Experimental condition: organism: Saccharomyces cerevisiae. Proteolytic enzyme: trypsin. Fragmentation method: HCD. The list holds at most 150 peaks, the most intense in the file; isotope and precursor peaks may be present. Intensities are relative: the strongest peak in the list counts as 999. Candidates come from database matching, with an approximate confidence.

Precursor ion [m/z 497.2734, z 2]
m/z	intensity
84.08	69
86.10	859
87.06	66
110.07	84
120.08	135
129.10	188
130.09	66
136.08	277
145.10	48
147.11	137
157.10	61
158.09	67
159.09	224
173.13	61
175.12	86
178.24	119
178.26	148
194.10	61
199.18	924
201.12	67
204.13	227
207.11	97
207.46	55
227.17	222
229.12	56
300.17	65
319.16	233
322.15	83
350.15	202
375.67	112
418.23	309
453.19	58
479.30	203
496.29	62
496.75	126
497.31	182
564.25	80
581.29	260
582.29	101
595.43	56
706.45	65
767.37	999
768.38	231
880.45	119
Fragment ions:
* 84.08 = imm(K-NH3)
* 86.10 = imm(L/I)
* 129.10 = y1-H2O
* 130.09 = y1-NH3
* 136.08 = imm(Y)
* 147.11 = y1
* 159.09 = imm(W)
* 199.18 = a2
* 204.13 = y2
* 227.17 = b2
* 300.17 = IW internal
* 319.16 = y3
* 322.15 = WY-CO internal
* 350.15 = WY internal
* 375.67 = y6-NH3++
* 418.23 = y4
* 581.29 = y5
* 582.29 = y5 isotope
* 767.37 = y6
* 768.38 = y6 isotope
* 880.45 = y7
Match: IIWYVDGK [secure, 99%]
Calculated mass: 992.5331 Da
Error: -0.9 ppm
Explained intensity: 74%
Cleavages seen: 7 of 7
Neutral mass: 992.532 Da